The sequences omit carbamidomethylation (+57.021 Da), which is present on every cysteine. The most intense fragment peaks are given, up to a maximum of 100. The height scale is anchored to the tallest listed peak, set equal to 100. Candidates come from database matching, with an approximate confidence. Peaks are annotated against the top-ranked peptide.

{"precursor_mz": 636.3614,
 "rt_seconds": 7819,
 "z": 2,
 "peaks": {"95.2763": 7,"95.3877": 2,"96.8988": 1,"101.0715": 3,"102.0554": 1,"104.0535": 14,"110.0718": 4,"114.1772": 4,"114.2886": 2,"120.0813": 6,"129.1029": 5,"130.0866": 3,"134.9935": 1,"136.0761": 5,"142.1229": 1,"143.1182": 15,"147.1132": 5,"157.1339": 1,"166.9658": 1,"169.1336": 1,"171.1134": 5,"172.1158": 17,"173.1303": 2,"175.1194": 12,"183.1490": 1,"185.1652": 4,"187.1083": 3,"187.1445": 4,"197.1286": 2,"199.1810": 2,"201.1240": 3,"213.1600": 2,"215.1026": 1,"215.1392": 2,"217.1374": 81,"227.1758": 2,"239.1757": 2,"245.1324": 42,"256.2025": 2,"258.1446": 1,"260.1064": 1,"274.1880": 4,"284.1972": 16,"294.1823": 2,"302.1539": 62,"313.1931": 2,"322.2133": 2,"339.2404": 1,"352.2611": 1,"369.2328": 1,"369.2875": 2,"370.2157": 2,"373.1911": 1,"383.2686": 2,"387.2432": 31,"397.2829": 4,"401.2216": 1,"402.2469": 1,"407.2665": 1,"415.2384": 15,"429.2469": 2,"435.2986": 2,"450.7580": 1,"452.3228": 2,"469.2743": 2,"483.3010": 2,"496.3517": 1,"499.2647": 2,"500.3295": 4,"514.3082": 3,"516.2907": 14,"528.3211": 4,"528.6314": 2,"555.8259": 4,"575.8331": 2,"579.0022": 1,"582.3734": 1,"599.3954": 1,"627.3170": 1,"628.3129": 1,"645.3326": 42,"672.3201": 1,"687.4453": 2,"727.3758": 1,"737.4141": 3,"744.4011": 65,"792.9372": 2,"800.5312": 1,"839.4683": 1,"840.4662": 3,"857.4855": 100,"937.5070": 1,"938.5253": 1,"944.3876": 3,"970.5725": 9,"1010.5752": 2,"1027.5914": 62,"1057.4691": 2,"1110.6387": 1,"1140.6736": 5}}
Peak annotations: 101.0715 -> imm Q; 102.0554 -> imm E; 104.0535 -> imm M; 143.1182 -> LG-CO internal; 171.1134 -> LG internal; 175.1194 -> y1; 185.1652 -> LV-CO internal; 199.1810 -> IL-CO internal; 213.1600 -> LV internal; 217.1374 -> a2; 227.1758 -> IL internal; 245.1324 -> b2; 274.1880 -> y2; 284.1972 -> LGI internal; 302.1539 -> b3; 383.2686 -> GILV internal; 387.2432 -> a4; 397.2829 -> LGIL internal; 402.2469 -> y3; 415.2384 -> b4; 429.2469 -> y7 2+; 499.2647 -> y4-NH3; 500.3295 -> a5; 516.2907 -> y4; 528.3211 -> b5; 627.3170 -> y5-H2O; 628.3129 -> y5-NH3; 645.3326 -> y5; 727.3758 -> y6-NH3; 744.4011 -> y6; 839.4683 -> y7-H2O; 840.4662 -> y7-NH3; 857.4855 -> y7; 970.5725 -> y8; 1027.5914 -> y9; 1140.6736 -> y10
Proposed peptide: MLGILVENQVR - near certain, 99%
Modified residues: none; Elemental formula: C55H98N16O16S; Calculated mass: 1270.7067 Da; Mass error: +1.2 ppm; Share of listed intensity explained: 81%; Bonds covered: 10 of 10; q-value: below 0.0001; Residues the ladder does not order: none

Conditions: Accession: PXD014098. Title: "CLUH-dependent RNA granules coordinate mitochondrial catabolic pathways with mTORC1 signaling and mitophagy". Organism: Mus musculus. Experimental condition: material: primary hepatocytes; genotype: liver-specific Cluh knockout. For digestion, trypsin was used. Instrument used: Q Exactive. Fragmentation used: HCD.